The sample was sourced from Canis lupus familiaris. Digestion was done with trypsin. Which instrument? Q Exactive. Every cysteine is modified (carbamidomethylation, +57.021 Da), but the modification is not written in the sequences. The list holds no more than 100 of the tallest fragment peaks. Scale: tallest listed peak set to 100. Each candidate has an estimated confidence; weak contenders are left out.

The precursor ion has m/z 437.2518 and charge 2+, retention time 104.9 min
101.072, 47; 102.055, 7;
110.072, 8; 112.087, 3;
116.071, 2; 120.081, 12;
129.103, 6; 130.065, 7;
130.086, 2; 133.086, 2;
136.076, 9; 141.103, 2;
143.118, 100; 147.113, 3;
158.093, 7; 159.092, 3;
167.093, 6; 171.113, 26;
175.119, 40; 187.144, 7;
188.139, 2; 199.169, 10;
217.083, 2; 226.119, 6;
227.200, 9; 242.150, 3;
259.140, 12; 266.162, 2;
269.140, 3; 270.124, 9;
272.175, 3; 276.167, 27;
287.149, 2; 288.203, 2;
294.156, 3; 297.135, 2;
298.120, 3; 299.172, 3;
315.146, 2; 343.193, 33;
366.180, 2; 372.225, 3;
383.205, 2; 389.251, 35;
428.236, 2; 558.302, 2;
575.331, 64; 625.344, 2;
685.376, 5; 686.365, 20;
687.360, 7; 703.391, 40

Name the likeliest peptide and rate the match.
GLQWLTR
Probability: 0.98
Could also be: none

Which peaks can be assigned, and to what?
101.072 [imm. Q]; 112.087 [imm. R-NH3]; 143.118 [a2]; 158.093 [y1-NH3]; 159.092 [imm. W]; 171.113 [b2]; 175.119 [y1]; 242.150 [int(LQ)]; 259.140 [y2-NH3]; 276.167 [y2]; 287.149 [int(QW-CO)]; 299.172 [b3]; 315.146 [int(QW)]; 343.193 [y5-H2O(2+)]; 372.225 [y3-NH3]; 389.251 [y3]; 558.302 [y4-NH3]; 575.331 [y4]; 685.376 [y5-H2O]; 686.365 [y5-NH3]; 703.391 [y5]

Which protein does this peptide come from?
Ig-like domain-containing protein (A0A8C0P5B6), residues 63 to 69 (not unique: other genes encoding it, 12).

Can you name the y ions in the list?
y1, y2, y3, y4 and y5.